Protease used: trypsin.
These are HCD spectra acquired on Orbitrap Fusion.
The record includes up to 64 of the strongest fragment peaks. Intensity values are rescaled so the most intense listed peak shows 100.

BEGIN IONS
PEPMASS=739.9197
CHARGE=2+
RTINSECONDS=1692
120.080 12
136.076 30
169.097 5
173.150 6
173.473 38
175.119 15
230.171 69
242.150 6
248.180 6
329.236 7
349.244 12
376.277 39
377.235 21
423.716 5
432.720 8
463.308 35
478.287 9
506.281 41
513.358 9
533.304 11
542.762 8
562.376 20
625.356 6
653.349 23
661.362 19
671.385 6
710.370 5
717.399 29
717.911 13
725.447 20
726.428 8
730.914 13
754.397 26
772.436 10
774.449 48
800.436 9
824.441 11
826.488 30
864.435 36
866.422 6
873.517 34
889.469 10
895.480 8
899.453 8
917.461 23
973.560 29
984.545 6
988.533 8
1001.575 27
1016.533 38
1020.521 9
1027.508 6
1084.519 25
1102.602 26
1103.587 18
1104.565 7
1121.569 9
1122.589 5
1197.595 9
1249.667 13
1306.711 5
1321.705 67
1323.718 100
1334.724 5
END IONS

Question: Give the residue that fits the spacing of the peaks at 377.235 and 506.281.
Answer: Gap 129.046: glutamate (E), residue mass 129.043.

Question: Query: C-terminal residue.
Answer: Lysine [K].

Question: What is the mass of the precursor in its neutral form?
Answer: First m/z − 1.00728, then × 2: 1477.825 Da.

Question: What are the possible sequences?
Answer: {"(+229.16)-FEFTYVSK(+229.16)": "99%"}

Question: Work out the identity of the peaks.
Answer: {"376.277": "y1+", "463.308": "y2+", "562.376": "y3+", "725.447": "y4+", "826.488": "y5+", "973.560": "y6+", "1102.602": "y7+", "377.235": "b1+", "506.281": "b2+", "653.349": "b3+", "754.397": "b4+", "917.461": "b5+", "1016.533": "b6+", "899.453": "b5-H2O+", "349.244": "a1+", "478.287": "a2+", "625.356": "a3+", "889.469": "a5+", "988.533": "a6+", "730.914": "prec-H2O++", "120.080": "immonium F", "136.076": "immonium Y", "230.171": "cleaved tag"}

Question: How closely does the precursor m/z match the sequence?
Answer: That is an error of +1.7 ppm, since the calculated m/z is 739.9184.